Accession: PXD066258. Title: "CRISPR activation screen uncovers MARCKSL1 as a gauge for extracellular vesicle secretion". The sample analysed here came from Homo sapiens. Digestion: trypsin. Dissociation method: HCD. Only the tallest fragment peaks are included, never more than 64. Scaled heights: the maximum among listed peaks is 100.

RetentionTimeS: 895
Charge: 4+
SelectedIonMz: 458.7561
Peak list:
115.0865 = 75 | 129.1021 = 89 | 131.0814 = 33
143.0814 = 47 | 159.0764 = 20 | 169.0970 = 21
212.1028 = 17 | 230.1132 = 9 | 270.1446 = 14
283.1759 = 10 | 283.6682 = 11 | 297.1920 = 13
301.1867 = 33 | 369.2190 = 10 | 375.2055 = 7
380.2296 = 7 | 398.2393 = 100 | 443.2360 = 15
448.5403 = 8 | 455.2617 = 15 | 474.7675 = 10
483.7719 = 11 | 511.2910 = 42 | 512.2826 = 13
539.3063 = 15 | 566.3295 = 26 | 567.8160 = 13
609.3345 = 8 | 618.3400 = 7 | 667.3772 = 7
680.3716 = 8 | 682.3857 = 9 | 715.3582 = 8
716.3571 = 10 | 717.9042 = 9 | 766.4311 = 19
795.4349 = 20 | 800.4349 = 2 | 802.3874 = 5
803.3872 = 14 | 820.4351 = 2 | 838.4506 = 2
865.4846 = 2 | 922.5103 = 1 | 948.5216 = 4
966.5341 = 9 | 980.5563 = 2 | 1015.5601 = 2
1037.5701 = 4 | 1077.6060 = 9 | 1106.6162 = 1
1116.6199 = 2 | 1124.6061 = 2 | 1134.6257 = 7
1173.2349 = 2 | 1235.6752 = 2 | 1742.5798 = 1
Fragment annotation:
m/z 398.2393: y(4)
m/z 129.1021: y(1)-H2O
m/z 115.0865: a(2)
m/z 143.0814: b(2)
m/z 511.2910: y(17)+++
m/z 301.1867: y(3)
m/z 131.0814: internal-AS-CO
m/z 566.3295: y(6)
m/z 169.0970: internal-AP
m/z 795.4349: y(9)
m/z 159.0764: internal-AS
m/z 766.4311: y(17)++
m/z 212.1028: b(3)-H2O
m/z 455.2617: y(15)+++
m/z 539.3063: y(12)++
m/z 270.1446: internal-ATP
m/z 297.1920: internal-PAK
m/z 512.2826: internal-PGKGAT
m/z 283.6682: y(6)++
m/z 283.1759: y(3)-H2O
m/z 230.1132: b(3)
m/z 682.3857: y(15)++
m/z 717.9042: y(16)++
m/z 1077.6060: y(12)
m/z 609.3345: y(14)-H2O++
m/z 618.3400: y(14)++
m/z 380.2296: y(4)-H2O
m/z 667.3772: y(7)
m/z 1037.5701: b(12)
m/z 980.5563: y(11)
m/z 1235.6752: y(14)
Sequence: AASAPAKGTPGKGATPAPPGK, probability 65%; AASAPAKTGPGKGATPAPPGK, probability 30%
These differ by one swap of neighbours.